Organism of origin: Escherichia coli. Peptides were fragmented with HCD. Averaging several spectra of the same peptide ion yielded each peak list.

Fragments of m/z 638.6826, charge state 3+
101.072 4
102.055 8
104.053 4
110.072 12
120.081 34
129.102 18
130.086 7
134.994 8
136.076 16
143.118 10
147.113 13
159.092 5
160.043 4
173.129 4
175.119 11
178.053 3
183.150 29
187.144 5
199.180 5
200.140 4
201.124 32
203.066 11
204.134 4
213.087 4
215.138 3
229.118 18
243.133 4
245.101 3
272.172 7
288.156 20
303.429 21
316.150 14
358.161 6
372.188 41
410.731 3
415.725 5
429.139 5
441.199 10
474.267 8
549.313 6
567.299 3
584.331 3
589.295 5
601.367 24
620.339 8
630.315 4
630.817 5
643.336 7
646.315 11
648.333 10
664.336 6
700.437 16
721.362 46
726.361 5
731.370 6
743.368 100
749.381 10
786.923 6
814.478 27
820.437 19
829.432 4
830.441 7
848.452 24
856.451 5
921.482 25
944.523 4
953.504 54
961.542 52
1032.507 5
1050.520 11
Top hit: YDKAGITVLPIPGDELGR (0.99)
Modified residues: none; Chemical formula: C86H140N22O27; Intensity explained: 47%; Order taken from the database: D2-I6, E15-G17
Labelled peaks:
mz,ion
175.12,y1
474.27,y4
589.30,y5
646.32,y6
743.37,y7
372.19,y7++
856.45,y8
953.50,y9
584.33,y17+++
648.33,b6
749.38,b7
848.45,b8
961.54,b9
731.37,b7-H2O
830.44,b8-H2O
415.73,b8-H2O++
620.34,a6
173.13,int(TV-CO)
187.14,int(IT-CO)
200.14,int(KA)
201.12,int(TV)
215.14,int(IT)
243.13,int(EL)
358.16,int(DEL)
102.06,Imm-E
136.08,Imm-Y